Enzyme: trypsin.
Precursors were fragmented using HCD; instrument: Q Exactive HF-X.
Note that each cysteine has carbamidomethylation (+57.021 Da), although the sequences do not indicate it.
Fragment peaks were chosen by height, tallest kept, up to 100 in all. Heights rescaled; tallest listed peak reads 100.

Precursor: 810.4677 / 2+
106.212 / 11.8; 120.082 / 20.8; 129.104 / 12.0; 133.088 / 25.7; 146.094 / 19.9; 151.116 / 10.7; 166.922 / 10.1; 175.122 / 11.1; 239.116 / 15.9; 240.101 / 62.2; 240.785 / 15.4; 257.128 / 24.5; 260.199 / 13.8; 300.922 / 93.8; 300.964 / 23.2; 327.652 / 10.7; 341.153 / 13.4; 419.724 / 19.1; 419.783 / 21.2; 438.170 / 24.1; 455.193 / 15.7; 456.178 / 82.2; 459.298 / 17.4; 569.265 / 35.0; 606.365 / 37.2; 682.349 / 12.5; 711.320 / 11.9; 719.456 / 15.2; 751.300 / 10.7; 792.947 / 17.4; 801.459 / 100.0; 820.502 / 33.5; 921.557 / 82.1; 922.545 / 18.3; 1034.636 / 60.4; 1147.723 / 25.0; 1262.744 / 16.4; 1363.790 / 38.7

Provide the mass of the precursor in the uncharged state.
The m/z less the proton mass (1.00728), all multiplied by 2, is 1618.921 Da.

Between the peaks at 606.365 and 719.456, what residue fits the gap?
A gap of 113.091 fits leucine or isoleucine (L/I), residue mass 113.084.

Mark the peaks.
y2 260.199, y4 459.298, y5 606.365, y6 719.456, y7 820.502, y8 921.557, y9 1034.636, y10 1147.723, y11 1262.744, y12 1363.790, b2 257.128, y1-H2O 129.104, b2-H2O 239.116, b2-NH3 240.101, b3-NH3 341.153, b4-H2O 455.193, b4-NH3 456.178, b5-NH3 569.265, b6-NH3 682.349, p-H2O++ 801.459, imm(F) 120.082

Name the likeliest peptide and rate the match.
{"QQTDLLTTIFAQLK": "99%"}

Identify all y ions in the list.
y2, y4, y5, y6, y7, y8, y9, y10, y11 and y12.